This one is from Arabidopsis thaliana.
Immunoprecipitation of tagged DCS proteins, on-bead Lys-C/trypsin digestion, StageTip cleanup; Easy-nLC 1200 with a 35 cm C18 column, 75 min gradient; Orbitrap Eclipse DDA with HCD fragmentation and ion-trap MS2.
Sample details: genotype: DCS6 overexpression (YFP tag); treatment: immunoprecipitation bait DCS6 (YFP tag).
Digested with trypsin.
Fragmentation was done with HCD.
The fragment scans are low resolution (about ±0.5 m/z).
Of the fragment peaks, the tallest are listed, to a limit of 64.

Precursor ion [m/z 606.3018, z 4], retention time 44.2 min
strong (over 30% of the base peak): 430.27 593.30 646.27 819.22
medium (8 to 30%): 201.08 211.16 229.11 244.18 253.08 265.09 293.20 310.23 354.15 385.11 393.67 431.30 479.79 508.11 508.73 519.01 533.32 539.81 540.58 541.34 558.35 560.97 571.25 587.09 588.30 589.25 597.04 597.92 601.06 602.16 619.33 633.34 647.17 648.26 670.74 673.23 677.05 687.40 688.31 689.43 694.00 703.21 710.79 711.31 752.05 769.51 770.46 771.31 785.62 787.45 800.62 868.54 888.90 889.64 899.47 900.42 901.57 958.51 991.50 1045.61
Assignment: YETHDPGVHLDISGDVEKPSVK (very high, 99%)
Mods: none
Molecular formula: C106H164N28O37
Calculated mass: 2421.1812 Da
Bonds covered: 10 of 21
Source protein: Uncharacterized protein At1g63310 (At1g63310, Q9C8T5)
Residues: 107-128
Observed mass: 2421.178 Da
Order not shown by the fragments: Y1-E2, T3-D5, P6-V8, L10-I12, G14-D15, P19-K22
Fragment assignments:
430.27: y4
558.35: y5 +K
687.40: y6 +E
958.51: y9 +GDV
479.79: y9++
694.00: y13++
888.90: y17++
593.30: y17+++
293.20: b2 +YE
646.27: b5 +THD
899.47: b8 +PGV
689.43: b12++
819.22: b15++ +SGD
868.54: b16++ +V
265.09: a2
1045.61: y10 or b19++
602.16: prec-H2O++++
431.30: y4 isotope
647.17: b5 isotope
900.42: b8 isotope